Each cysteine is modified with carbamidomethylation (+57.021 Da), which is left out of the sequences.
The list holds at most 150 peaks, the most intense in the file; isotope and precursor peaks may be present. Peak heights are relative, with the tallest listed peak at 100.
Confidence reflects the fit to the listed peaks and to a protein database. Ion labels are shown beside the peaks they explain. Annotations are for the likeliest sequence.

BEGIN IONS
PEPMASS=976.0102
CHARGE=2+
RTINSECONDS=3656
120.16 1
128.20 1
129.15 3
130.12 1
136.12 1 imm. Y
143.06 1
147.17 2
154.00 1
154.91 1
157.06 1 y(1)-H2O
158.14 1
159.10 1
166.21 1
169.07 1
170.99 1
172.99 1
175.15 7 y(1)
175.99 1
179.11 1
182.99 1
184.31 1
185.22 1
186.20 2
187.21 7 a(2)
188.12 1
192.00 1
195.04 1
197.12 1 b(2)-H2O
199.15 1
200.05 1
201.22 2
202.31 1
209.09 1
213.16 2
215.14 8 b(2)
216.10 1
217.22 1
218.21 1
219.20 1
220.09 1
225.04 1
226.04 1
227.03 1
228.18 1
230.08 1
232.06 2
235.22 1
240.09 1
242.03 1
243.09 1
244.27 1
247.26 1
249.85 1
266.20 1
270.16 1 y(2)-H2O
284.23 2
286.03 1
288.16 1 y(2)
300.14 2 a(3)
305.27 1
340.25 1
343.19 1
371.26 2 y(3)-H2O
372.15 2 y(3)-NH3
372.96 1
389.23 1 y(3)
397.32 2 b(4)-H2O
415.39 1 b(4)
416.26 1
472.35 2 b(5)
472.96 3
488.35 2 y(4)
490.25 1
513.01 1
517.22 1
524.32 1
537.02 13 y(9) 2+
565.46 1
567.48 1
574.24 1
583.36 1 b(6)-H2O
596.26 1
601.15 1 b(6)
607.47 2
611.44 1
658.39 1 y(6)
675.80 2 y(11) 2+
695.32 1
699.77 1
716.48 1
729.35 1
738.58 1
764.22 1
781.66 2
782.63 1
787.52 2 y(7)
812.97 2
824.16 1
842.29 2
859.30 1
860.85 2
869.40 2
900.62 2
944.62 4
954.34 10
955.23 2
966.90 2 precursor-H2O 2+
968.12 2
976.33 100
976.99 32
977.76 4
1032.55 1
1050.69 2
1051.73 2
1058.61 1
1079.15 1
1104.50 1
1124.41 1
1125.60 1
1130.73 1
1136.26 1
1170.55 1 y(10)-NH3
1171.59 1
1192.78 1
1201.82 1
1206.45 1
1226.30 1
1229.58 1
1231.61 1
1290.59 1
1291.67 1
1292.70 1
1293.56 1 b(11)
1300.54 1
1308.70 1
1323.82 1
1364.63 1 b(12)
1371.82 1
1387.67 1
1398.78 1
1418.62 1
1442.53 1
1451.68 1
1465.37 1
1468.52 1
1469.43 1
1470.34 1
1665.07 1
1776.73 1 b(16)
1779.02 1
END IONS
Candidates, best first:
  TLLSGEYDEREAVVTIR	firm, 99%
Formula: C84H139N23O30 | Mass error: +0.0 ppm | Cleavages seen: 12 of 16 | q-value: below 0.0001 | Species: Mycolicibacterium smegmatis | Precursor neutral mass: 1950.006 Da

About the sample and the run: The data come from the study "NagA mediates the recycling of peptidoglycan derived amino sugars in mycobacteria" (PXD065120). The sample under study is from Mycolicibacterium smegmatis. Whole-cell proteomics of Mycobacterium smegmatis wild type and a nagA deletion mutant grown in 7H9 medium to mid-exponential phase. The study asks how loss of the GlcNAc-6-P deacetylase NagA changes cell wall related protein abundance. Conditions of this sample: material: whole cells; medium: Middlebrook 7H9; time: mid-exponential phase (OD600 0.8); genotype: nagA deletion mutant. The digesting enzyme was trypsin. Instrument for these spectra: Orbitrap Fusion. The fragment scans are low resolution (about ±0.5 m/z).